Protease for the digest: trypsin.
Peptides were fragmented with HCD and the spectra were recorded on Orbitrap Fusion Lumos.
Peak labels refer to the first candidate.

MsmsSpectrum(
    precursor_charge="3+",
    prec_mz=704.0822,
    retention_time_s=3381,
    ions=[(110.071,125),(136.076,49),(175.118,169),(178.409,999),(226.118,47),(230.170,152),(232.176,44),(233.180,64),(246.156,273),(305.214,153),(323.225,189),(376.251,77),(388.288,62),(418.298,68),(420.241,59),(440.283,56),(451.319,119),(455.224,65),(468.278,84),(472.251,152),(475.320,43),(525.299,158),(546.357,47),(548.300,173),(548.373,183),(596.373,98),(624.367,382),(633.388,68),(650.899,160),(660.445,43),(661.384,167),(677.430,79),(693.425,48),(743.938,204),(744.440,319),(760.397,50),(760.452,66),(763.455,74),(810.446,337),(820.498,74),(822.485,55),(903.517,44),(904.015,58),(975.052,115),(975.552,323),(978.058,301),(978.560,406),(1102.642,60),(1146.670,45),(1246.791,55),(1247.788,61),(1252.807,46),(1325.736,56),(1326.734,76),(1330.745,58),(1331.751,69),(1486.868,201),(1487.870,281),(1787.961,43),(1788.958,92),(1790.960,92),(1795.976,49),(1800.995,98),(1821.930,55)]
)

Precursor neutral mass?
2109.225 Da; that is (m/z − 1.00728) times 3.

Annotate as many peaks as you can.
y(1) 175.118; y(2) 246.156; y(4) 472.251; y(7) 810.446; y(10) 1486.868; y(10) 2+ 743.938; b(1) 468.278; b(2) 525.299; b(3) 624.367; b(6) 2+ 650.899; b(8) 2+ 763.455; y(4)-NH3 455.224; a(1) 440.283; a(3) 596.373; int. PFK[TMTpro] 677.430; immonium Y 136.076; intact tag 305.214; y(10) 2+ isotope 744.440; y(10) isotope 1487.870

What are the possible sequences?
[TMTpro]-YGVPFK[TMTpro]PQIPEAR, 99%